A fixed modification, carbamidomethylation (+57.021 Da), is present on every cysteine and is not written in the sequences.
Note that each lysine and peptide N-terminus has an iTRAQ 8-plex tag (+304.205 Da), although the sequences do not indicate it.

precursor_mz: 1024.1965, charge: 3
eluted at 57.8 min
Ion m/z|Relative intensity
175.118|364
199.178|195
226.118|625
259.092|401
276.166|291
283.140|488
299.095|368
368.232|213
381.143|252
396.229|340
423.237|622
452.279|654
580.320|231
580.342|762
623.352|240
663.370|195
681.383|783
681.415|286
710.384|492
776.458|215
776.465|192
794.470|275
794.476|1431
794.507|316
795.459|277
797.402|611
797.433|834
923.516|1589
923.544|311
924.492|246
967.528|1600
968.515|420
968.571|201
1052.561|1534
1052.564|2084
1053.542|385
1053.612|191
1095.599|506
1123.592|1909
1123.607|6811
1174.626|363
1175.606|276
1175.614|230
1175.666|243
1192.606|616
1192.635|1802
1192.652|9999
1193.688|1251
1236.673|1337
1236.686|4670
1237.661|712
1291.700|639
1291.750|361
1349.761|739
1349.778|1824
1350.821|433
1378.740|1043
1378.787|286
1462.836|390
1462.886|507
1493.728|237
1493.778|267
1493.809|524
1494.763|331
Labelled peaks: y1 (175.118); y2 (276.166); y3 (423.237); y5 (623.352); y6 (710.384); y7 (797.402); y9 (967.528); y10 (1095.599); y11 (1192.635); y12 (1291.700); y13 (1378.740); y14 (1493.778); b1 (452.279); b2 (580.342); b3 (681.383); b4 (794.470); b5 (923.516); b6 (1052.561); b7 (1123.592); b8 (1236.673); b9 (1349.761); b10 (1462.836); y11-18 (1174.626); y11-17 (1175.606); b3-18 (663.370); b4-18 (776.458); PQG internal (283.140)
Top hit: FQTLEEAIILNN[+0.9840]SVPQGLSSSIFTR at M+1
Estimated probability: 50%
Also possible: FQTLEEAIILN[+0.9840]N[+0.9840]SVPQGLSSSIFTR 30%; FQTLEEAIILN[+0.9840]NSVPQGLSSSIFTR at M+1 10%
Deamidation and a 13C precursor both add about 1 Da.
Precursor neutral mass: 3069.568 Da (M+1 peak)

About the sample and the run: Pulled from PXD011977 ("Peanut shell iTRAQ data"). Organism: Arachis hypogaea. Protease for the digest: trypsin. Data acquired on TripleTOF 5600.